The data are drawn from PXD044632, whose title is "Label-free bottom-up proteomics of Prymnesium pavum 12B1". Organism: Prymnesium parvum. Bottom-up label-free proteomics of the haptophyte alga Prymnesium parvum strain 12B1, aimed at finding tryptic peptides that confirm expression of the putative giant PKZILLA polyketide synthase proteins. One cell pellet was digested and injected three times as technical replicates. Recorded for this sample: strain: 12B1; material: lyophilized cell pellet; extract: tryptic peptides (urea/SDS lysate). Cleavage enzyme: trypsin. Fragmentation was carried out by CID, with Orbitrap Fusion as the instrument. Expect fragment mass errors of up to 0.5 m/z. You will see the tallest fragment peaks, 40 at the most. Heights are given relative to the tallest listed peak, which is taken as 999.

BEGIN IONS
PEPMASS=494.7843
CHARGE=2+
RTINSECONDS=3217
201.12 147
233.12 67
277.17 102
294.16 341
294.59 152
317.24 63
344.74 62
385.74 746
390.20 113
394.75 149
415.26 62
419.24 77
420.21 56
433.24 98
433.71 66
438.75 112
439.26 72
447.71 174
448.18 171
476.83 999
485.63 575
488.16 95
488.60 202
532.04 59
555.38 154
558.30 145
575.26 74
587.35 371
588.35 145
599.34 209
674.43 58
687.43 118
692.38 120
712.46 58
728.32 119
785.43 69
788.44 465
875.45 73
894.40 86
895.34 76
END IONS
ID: ISTEGALLGK
Match confidence: 99%
Mods: none
Formula: C43H77N11O15
Monoisotopic mass: 987.5601 Da
Mass error: -6.1 ppm
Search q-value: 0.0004
Neutral mass: 987.554 Da
Order taken from the database: A6-L7, G9-K10
Peak assignments:
  317.24 y3
  558.30 y6
  687.43 y7
  788.44 y8
  394.75 y8²⁺
  875.45 y9
  201.12 b2
  488.16 b5
  785.43 b8
  385.74 y8-H2O²⁺
  485.63 parent-H2O²⁺